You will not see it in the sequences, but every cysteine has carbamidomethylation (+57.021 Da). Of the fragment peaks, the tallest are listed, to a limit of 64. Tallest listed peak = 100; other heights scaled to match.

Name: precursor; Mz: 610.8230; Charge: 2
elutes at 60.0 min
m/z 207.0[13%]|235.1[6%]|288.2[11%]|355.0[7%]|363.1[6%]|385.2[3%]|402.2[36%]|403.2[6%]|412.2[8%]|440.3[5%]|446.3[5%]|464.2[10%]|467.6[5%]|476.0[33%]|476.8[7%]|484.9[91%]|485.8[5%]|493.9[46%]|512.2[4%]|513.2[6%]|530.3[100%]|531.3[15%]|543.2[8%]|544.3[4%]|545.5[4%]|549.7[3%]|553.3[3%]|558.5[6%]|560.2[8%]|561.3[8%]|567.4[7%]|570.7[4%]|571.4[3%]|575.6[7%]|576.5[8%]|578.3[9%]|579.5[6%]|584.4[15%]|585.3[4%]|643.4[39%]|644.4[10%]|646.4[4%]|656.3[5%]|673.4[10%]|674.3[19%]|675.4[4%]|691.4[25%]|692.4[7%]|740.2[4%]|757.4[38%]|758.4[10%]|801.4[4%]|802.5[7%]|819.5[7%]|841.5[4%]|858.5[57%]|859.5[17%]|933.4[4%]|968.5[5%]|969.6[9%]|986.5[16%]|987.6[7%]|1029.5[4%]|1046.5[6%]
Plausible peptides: {"SFQTNIQNLR": 0.99}
PTMs: none; Molecular formula: C52H85N17O17; Theoretical neutral mass: 1219.6309 Da; Precursor error: +0.4 ppm; Matched intensity: 80%; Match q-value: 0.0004; Source protein: P146 adhesin like-protein, p97 paralog (p146, Q5ZZM3); Protein positions: 176-185; Taxon: Mesomycoplasma hyopneumoniae; Observed mass: 1219.631 Da; Order taken from the database: none
What each peak is: y2+ (288.2) | y3+ (402.2) | y4+ (530.3) | y5+ (643.4) | y6+ (757.4) | y7+ (858.5) | y8+ (986.5) | y8++ (493.9) | y9++ (567.4) | b2+ (235.1) | b3+ (363.1) | b4+ (464.2) | b5+ (578.3) | b6+ (691.4) | b7+ (819.5) | b8+ (933.4) | b9+ (1046.5) | y3-NH3+ (385.2) | y4-H2O+ (512.2) | y4-NH3+ (513.2) | y7-NH3+ (841.5) | y8-H2O+ (968.5) | y8-NH3+ (969.6) | y8-H2O++ (484.9) | b4-H2O+ (446.3) | b5-H2O+ (560.2) | b6-H2O+ (673.4) | b6-NH3+ (674.3) | b7-H2O+ (801.4) | b9-NH3+ (1029.5) | a2+ (207.0) | y3+ M+1 (403.2) | y4+ M+1 (531.3) | y5+ M+1 (644.4) | b6-NH3+ M+1 (675.4) | b6+ M+1 (692.4) | y6+ M+1 (758.4) | y7+ M+1 (859.5) | y8+ M+1 (987.6)

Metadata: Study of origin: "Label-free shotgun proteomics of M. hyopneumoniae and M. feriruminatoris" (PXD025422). The study covers Mesomycoplasma hyopneumoniae 232 and Mycoplasma feriruminatoris. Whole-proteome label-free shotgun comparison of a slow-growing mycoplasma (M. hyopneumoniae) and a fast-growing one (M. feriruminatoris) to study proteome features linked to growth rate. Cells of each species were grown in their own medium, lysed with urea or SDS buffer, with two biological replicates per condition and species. Washed cell pellets lysed in urea or SDS (FASP) buffer, reduced, alkylated, digested with Lys-C then trypsin, C18 desalted; nanoLC C18 120 min gradient on LTQ-Orbitrap Velos Pro, positive DDA top-20 CID. Sample details: strain: 232; material: cells; medium: Hayflick medium without glucose with 0.5% sodium pyruvate; time: 48 h growth. Digest: trypsin. The measurements used LTQ Orbitrap Velos as the mass spectrometer and CID for fragmentation. Fragments were measured at unit resolution, so match them within 0.5 m/z.